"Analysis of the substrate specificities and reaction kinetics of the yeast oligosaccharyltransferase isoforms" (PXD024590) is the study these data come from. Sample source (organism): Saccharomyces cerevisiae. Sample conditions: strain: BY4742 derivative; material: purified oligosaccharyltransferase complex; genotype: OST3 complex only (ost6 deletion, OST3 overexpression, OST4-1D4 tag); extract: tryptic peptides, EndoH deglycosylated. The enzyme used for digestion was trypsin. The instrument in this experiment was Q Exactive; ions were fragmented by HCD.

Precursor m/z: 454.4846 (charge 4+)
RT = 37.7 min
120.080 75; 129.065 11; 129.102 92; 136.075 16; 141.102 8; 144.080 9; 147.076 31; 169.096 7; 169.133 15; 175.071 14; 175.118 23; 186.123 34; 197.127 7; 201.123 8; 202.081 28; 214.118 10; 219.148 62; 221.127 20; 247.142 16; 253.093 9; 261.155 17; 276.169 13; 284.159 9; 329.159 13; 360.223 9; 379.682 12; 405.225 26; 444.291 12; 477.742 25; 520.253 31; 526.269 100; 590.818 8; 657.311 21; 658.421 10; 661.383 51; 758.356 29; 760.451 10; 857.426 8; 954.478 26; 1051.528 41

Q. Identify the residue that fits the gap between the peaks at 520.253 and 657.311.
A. The residue matching the gap of 137.058 is histidine (H), residue mass 137.059.

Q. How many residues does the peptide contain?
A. Length: 16 residues.

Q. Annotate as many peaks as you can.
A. 120.08 imm. F; 147.08 a2; 169.13 int PV-CO; 175.07 b2; 175.12 y1; 186.12 int NV-CO; 197.13 int PV; 201.12 int VT; 202.08 int SN; 214.12 int NV; 253.09 int HD; 276.17 int FK; 329.16 y5++; 379.68 y6++; 405.23 y3; 477.74 y8++; 520.25 y4; 526.27 y9++; 657.31 y5; 758.36 y6; 857.43 y7; 954.48 y8; 1051.53 y9

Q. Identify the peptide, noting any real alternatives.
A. {"SSNVTFKPPVTHDMVR": "99%"}

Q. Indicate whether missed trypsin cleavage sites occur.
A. The peptide contains none.

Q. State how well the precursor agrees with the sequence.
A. The calculated value is m/z 454.4859, and the resulting error is -2.9 ppm.